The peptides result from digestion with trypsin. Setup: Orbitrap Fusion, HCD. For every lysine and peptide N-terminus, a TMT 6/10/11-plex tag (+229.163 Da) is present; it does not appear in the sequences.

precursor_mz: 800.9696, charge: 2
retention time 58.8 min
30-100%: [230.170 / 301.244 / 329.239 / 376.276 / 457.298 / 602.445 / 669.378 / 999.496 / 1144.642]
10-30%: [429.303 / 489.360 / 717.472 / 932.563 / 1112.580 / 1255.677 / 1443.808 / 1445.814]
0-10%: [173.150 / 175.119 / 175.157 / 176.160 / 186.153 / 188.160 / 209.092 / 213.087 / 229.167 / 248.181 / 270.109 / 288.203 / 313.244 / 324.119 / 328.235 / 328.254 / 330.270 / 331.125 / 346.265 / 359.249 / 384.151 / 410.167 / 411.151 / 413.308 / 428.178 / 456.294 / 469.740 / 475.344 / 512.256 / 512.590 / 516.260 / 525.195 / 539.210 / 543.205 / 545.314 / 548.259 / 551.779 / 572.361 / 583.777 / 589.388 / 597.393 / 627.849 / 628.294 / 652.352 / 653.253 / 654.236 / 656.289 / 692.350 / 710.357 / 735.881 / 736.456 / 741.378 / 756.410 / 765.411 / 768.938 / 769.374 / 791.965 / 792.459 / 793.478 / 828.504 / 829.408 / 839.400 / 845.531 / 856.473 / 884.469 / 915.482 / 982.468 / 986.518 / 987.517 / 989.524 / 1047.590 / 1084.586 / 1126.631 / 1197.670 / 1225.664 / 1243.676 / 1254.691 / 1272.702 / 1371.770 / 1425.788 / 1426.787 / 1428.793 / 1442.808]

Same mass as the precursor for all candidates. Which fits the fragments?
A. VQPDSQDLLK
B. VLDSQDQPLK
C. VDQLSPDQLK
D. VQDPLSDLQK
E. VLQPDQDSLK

A; VQPDSQDLLK. Matching the b and y ions to the spectrum gives 17 for A, 6 for B, 6 for C, 8 for D and 6 for E.

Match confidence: 99%
Marked peaks:
213.09: internal-PD
230.17: intact tag
301.24: a1
329.24: b1
331.13: internal-DSQ
359.25: y1-NH3
376.28: y1
428.18: internal-QPDS
429.30: a2
457.30: b2
489.36: y2
543.21: internal-PDSQD
602.45: y3
627.85: y9-H2O(2+)
652.35: b4-NH3
656.29: internal-PDSQDL
669.38: b4
717.47: y4
756.41: b5
791.97: p-H2O(2+)
792.46: p-NH3(2+)
828.50: y5-NH3
845.53: y5
856.47: a6
884.47: b6
932.56: y6
982.47: b7-NH3
999.50: b7
1047.59: y7
1084.59: a8
1112.58: b8
1126.63: y8-H2O
1144.64: y8
1197.67: a9
1225.66: b9
1254.69: y9-H2O
1255.68: y9-NH3
1272.70: y9